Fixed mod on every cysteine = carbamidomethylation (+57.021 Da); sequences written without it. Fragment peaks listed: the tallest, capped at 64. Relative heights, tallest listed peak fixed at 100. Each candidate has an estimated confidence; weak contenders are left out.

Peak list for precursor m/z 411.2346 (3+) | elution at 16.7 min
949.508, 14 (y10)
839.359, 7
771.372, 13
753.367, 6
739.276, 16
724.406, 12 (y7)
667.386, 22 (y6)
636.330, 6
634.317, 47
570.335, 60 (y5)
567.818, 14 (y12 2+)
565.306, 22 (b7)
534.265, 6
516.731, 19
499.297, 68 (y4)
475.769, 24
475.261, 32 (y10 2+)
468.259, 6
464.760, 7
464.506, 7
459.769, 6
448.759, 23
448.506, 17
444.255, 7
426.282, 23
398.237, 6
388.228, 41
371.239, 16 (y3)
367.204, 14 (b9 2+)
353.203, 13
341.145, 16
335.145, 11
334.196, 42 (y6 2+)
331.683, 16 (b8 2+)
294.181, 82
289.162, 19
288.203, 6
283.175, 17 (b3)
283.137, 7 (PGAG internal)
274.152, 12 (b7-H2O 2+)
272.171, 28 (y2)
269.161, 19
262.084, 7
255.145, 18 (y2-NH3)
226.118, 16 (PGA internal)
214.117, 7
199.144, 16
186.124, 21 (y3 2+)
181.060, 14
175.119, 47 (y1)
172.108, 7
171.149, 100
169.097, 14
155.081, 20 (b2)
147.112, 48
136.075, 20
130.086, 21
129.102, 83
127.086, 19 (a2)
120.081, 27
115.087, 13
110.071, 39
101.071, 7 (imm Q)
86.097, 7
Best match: PGKPGAGPAQVPR
How sure: 99%
Elemental formula: C54H90N18O15; Theoretical neutral mass: 1230.6833 Da; Precursor error: -1.1 ppm; Intensity explained: 38%; From protein: Protein Wiz (WIZ, O95785); Location: 1320-1332; Protein's organism: Homo sapiens; Order not shown by the fragments: P4-A6

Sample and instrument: Species sampled: Homo sapiens. Recorded for this sample: method: label-free. Protease for the digest: trypsin. These are HCD spectra.